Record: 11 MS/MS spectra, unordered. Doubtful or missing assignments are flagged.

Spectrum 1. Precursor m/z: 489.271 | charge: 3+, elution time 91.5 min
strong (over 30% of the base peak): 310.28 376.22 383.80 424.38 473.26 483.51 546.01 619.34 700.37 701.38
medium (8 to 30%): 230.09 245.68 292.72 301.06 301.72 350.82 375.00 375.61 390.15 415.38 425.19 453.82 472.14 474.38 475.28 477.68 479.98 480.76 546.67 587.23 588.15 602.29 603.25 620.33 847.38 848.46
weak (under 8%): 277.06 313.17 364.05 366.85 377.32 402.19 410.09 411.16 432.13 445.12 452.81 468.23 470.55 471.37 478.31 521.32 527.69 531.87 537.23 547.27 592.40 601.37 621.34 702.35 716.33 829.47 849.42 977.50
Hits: {"RAPFDLFENK[TMT6plex]": "99%"}
Modified residues: a TMT 6/10/11-plex tag on K10
Identified fragments: 376.22 [y1], 245.68 [y2(2+)], 619.34 [y3], 310.28 [y3(2+)], 383.80 [y4(2+)], 472.14 [b4], 587.23 [b5], 700.37 [b6], 350.82 [b6(2+)], 847.38 [b7], 424.38 [b7(2+)], 546.01 [b9(2+)], 473.26 [y2-NH3], 601.37 [y3-H2O], 602.29 [y3-NH3], 977.50 [y6-NH3], 829.47 [b7-H2O], 415.38 [b7-H2O(2+)], 483.51 [parent-H2O(3+)], 377.32 [y1 isotope], 603.25 [y3-NH3 isotope], 620.33 [y3 isotope]

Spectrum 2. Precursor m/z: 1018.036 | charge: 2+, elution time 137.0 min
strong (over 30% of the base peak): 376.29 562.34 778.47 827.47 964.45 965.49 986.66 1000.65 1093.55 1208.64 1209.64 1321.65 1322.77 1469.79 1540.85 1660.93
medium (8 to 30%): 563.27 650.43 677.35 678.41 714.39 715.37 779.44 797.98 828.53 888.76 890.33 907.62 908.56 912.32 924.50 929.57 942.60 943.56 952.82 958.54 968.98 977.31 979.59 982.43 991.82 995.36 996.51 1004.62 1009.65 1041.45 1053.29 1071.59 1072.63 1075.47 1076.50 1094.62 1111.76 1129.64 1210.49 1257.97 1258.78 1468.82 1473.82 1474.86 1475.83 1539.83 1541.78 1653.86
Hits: {"VLGILAM[Oxidation]IDEGETDWK[TMT6plex]": "99%"}
Modified residues: oxidation on M7 and a TMT 6/10/11-plex tag on K16
Identified fragments: 376.29 [y1], 562.34 [y2], 677.35 [y3], 778.47 [y4], 907.62 [y5], 964.45 [y6], 1093.55 [y7], 1208.64 [y8], 1321.65 [y9], 1468.82 [y10], 1539.83 [y11], 968.98 [y15(2+)], 714.39 [b7], 942.60 [b9], 1071.59 [b10], 1473.82 [b14], 1075.47 [y7-H2O], 1076.50 [y7-NH3], 924.50 [b9-H2O], 563.27 [y2 isotope], 715.37 [b7 isotope], 779.44 [y4 isotope], 908.56 [y5 isotope], 943.56 [b9 isotope], 1094.62 [y7 isotope], 1322.77 [y9 isotope]

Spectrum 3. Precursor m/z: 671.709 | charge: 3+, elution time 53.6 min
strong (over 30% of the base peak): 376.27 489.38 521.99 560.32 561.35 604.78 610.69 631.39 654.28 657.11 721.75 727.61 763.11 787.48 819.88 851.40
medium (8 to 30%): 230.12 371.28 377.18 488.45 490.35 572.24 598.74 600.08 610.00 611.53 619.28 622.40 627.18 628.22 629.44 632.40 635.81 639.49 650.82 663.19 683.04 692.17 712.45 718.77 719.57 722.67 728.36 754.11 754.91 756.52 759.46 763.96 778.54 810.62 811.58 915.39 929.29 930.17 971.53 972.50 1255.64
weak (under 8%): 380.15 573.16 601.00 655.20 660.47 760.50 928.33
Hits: {"LAQQMENRPSVQAALK[TMT6plex]": "99%"}
Modified residues: a TMT 6/10/11-plex tag on K16
Identified fragments: 376.27 [y1], 489.38 [y2], 560.32 [y3], 631.39 [y4], 759.46 [y5], 380.15 [y5(2+)], 521.99 [y8(2+)], 600.08 [y9(2+)], 657.11 [y10(2+)], 721.75 [y11(2+)], 851.40 [y13(2+)], 915.39 [y14(2+)], 610.69 [y14(3+)], 572.24 [b5], 971.53 [b8], 692.17 [b12(2+)], 727.61 [b13(2+)], 763.11 [b14(2+)], 819.88 [b15(2+)], 712.45 [y11-H2O(2+)], 683.04 [b12-H2O(2+)], 810.62 [b15-H2O(2+)], 619.28 [b11-NH3(2+) or b11-H2O(2+)], 377.18 [y1 isotope], 490.35 [y2 isotope], 573.16 [b5 isotope], 632.40 [y4 isotope], 760.50 [y5 isotope]

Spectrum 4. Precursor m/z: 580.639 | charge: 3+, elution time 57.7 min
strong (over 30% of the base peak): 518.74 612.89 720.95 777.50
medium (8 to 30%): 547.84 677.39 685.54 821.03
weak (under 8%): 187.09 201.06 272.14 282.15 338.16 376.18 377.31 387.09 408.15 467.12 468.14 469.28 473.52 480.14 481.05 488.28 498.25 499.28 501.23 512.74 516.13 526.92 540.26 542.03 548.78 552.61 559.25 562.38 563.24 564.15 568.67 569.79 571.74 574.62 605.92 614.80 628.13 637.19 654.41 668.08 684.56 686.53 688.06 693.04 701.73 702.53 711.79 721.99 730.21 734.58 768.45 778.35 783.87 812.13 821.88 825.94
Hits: {"VSISEGDDK[TMT6plex]IEYR": "99%"}
Modified residues: a TMT 6/10/11-plex tag on K9
Identified fragments: 338.16 [y2], 467.12 [y3], 469.28 [y5(2+)], 526.92 [y6(2+)], 612.89 [y8(2+)], 677.39 [y9(2+)], 720.95 [y10(2+)], 777.50 [y11(2+)], 518.74 [y11(3+)], 821.03 [y12(2+)], 547.84 [y12(3+)], 187.09 [b2], 516.13 [b5], 701.73 [b11(2+)], 282.15 [b3-H2O], 498.25 [b5-H2O], 272.14 [a3], 468.14 [y3 isotope]

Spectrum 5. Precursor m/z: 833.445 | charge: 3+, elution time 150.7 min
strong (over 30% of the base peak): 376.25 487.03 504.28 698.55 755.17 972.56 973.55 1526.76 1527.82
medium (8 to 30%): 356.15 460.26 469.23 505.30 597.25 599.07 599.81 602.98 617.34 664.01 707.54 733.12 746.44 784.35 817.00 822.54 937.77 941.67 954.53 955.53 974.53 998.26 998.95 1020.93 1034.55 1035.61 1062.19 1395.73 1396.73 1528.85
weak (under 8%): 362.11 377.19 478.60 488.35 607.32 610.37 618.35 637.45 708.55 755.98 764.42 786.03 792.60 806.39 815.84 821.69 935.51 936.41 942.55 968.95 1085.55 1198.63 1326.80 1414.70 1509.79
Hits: {"LGPGGLDPVEVYESLPEELQK[TMT6plex]": "99%"}
Modified residues: a TMT 6/10/11-plex tag on K21
Identified fragments: 376.25 [y1], 504.28 [y2], 617.34 [y3], 746.44 [y4], 972.56 [y6], 487.03 [y6(2+)], 1085.55 [y7], 733.12 [y10(2+)], 610.37 [b7], 806.39 [b9], 935.51 [b10], 1034.55 [b11], 599.81 [b12(2+)], 1326.80 [b13], 664.01 [b13(2+)], 707.54 [b14(2+)], 1526.76 [b15], 941.67 [b18(2+)], 998.26 [b19(2+)], 1062.19 [b20(2+)], 954.53 [y6-H2O], 1395.73 [b14-H2O], 698.55 [b14-H2O(2+)], 755.17 [b15-H2O(2+)], 377.19 [y1 isotope], 505.30 [y2 isotope], 618.35 [y3 isotope], 973.55 [y6 isotope], 1035.61 [b11 isotope]

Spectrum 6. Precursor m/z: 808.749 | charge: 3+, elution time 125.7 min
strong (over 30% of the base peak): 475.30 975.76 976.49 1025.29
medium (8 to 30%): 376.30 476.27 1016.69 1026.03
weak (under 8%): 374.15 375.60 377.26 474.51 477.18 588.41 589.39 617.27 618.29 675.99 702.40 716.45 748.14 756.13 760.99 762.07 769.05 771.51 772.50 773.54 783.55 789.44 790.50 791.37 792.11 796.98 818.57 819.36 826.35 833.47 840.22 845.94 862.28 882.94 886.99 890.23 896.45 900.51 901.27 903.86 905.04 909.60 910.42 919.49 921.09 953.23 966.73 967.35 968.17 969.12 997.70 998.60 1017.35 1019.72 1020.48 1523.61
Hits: {"FIIGSVSEDNSEDEISNLVK[TMT6plex]": "90%"}
Modified residues: a TMT 6/10/11-plex tag on K20
Identified fragments: 376.30 [y1], 475.30 [y2], 588.41 [y3], 702.40 [y4], 789.44 [y5], 997.70 [y16(2+)], 1026.03 [y17(2+)], 617.27 [b6], 762.07 [b14(2+)], 818.57 [b15(2+)], 975.76 [b18(2+)], 1025.29 [b19(2+)], 772.50 [y5-NH3], 377.26 [y1 isotope], 476.27 [y2 isotope], 773.54 [y5-NH3 isotope], 790.50 [y5 isotope]

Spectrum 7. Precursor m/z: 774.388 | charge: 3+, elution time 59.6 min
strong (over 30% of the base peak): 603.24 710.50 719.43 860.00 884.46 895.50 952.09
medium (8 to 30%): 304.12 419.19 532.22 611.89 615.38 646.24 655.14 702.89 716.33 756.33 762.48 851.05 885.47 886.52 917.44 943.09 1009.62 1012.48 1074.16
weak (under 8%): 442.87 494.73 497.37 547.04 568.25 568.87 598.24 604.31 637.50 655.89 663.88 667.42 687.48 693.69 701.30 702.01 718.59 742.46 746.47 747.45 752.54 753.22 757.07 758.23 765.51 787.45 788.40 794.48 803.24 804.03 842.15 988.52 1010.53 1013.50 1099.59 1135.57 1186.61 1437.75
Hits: {"K[TMT6plex]TDDVEAM[Oxidation]SSQPALALDER": "95%"}
Modified residues: a TMT 6/10/11-plex tag on K1 and oxidation on M8
Identified fragments: 304.12 [y2], 419.19 [y3], 532.22 [y4], 603.24 [y5], 716.33 [y6], 787.45 [y7], 884.46 [y8], 442.87 [y8(2+)], 1012.48 [y9], 1099.59 [y10], 1186.61 [y11], 667.42 [y12(2+)], 702.89 [y13(2+)], 788.40 [b5], 917.44 [b6], 988.52 [b7], 494.73 [b7(2+)], 1135.57 [b8], 568.25 [b8(2+)], 611.89 [b9(2+)], 655.14 [b10(2+)], 1437.75 [b11], 719.43 [b11(2+)], 860.00 [b14(2+)], 895.50 [b15(2+)], 952.09 [b16(2+)], 1009.62 [b17(2+)], 1074.16 [b18(2+)], 646.24 [b10-H2O(2+)], 710.50 [b11-H2O(2+)], 794.48 [b13-H2O(2+)], 851.05 [b14-H2O(2+)], 943.09 [b16-H2O(2+)], 604.31 [y5 isotope], 885.47 [y8 isotope], 1013.50 [y9 isotope]

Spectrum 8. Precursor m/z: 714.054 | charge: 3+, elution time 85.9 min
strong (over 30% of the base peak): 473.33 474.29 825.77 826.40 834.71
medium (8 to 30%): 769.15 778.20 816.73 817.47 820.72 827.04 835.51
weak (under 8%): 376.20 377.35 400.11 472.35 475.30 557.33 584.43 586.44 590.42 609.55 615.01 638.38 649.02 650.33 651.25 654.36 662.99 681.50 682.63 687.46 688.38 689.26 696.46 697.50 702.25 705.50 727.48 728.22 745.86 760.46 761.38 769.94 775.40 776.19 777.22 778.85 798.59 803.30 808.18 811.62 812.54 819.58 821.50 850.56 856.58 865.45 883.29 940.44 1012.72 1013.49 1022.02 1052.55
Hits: {"LDNVPHTPSSYIETLPK[TMT6plex]": "55%"}
Identified fragments: 376.20 [y1], 473.33 [y2], 586.44 [y3], 687.46 [y4], 816.73 [y5], 682.63 [y10(2+)], 662.99 [b12(2+)], 778.20 [b14(2+)], 834.71 [b15(2+)], 760.46 [b7-NH3], 769.15 [b14-H2O(2+)], 825.77 [b15-H2O(2+) or b15-NH3(2+)], 474.29 [y2 isotope]

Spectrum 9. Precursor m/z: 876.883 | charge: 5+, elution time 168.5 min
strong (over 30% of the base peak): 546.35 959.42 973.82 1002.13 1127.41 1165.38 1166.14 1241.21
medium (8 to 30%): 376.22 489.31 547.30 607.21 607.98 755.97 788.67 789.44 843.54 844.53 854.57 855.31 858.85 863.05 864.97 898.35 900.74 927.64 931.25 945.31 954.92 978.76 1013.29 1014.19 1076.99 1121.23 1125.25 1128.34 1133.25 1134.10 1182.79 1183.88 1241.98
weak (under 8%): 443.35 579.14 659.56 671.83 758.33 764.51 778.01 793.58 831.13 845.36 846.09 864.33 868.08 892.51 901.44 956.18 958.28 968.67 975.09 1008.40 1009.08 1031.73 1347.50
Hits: {"[TMT6plex]-ELLTEFGYK[TMT6plex]GEETPVIVGSALC[Carbamidomethyl]ALEGRDPELGLK[TMT6plex] with an M+2 precursor": "99%"}
Modified residues: a TMT 6/10/11-plex tag on the N-terminus, a TMT 6/10/11-plex tag on K9, carbamidomethylation on C22 and a TMT 6/10/11-plex tag on K34
Identified fragments: 376.22 [y1], 489.31 [y2], 546.35 [y3], 659.56 [y4], 788.67 [y5], 443.35 [y6(2+)], 671.83 [y10(2+)], 900.74 [y14(2+)], 1008.40 [y17(2+)], 978.76 [b13(2+)], 1133.25 [b16(2+)], 1127.41 [b27(3+)], 1165.38 [b28(3+)], 1182.79 [b17(2+) or b8], 547.30 [y3 isotope]

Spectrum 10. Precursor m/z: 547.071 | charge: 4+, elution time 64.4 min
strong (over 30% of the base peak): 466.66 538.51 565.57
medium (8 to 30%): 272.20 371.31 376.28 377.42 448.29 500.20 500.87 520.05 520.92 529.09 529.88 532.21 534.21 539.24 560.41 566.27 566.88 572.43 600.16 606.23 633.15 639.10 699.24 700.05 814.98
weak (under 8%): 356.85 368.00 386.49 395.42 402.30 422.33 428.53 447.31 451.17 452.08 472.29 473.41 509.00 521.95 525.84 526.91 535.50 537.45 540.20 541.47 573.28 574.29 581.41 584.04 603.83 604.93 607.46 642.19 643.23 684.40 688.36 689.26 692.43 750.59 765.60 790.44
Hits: {"K[TMT6plex]GEK[TMT6plex]DIPGLTDTTVPR": "85%", "[TMT6plex]-KGEK[TMT6plex]DIPGLTDTTVPR": "5%"}
Modified residues: a TMT 6/10/11-plex tag on K1 and a TMT 6/10/11-plex tag on K4
Identified fragments, assuming the first: 272.20 [y2], 371.31 [y3], 472.29 [y4], 688.36 [y6], 529.09 [y10(2+)], 565.57 [b6(2+)], 699.24 [b9(2+)], 466.66 [b9(3+)], 538.51 [b11(3+)]

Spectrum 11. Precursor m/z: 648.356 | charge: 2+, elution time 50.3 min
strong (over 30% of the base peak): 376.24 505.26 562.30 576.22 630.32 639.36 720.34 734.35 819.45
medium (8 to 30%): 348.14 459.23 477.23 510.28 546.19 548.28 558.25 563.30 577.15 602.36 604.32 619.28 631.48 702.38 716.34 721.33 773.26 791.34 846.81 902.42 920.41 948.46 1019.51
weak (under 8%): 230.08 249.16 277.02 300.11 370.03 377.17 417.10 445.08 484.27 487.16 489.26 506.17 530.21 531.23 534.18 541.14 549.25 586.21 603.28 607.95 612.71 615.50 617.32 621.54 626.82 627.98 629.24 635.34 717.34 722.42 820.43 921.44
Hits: {"YLAEVASGEK[TMT6plex]": "99%"}
Modified residues: a TMT 6/10/11-plex tag on K10
Identified fragments: 376.24 [y1], 505.26 [y2], 562.30 [y3], 720.34 [y5], 819.45 [y6], 948.46 [y7], 1019.51 [y8], 510.28 [y8(2+)], 277.02 [b2], 348.14 [b3], 477.23 [b4], 576.22 [b5], 734.35 [b7], 791.34 [b8], 920.41 [b9], 702.38 [y5-H2O], 459.23 [b4-H2O], 558.25 [b5-H2O], 629.24 [b6-H2O], 716.34 [b7-H2O], 773.26 [b8-H2O], 902.42 [b9-H2O], 249.16 [a2], 548.28 [a5], 619.28 [a6], 639.36 [parent-H2O(2+)], 377.17 [y1 isotope], 506.17 [y2 isotope], 563.30 [y3 isotope], 577.15 [b5 isotope], 717.34 [b7-H2O isotope], 721.33 [y5 isotope], 820.43 [y6 isotope], 921.44 [b9 isotope]

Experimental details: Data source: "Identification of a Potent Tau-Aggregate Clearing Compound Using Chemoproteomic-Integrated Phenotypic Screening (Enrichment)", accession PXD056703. Species of origin: Homo sapiens. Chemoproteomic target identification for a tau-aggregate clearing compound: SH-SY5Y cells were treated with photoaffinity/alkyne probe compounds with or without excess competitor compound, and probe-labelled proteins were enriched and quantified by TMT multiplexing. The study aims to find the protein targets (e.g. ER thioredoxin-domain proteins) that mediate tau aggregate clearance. Experimental condition: strain: SH-SY5Y; material: cell lysate; extract: streptavidin enrichment of probe-labelled proteins. The protein sample was treated with trypsin for digestion. Which instrument and fragmentation? Orbitrap Fusion Lumos and CID. Expect fragment mass errors of up to 0.5 m/z.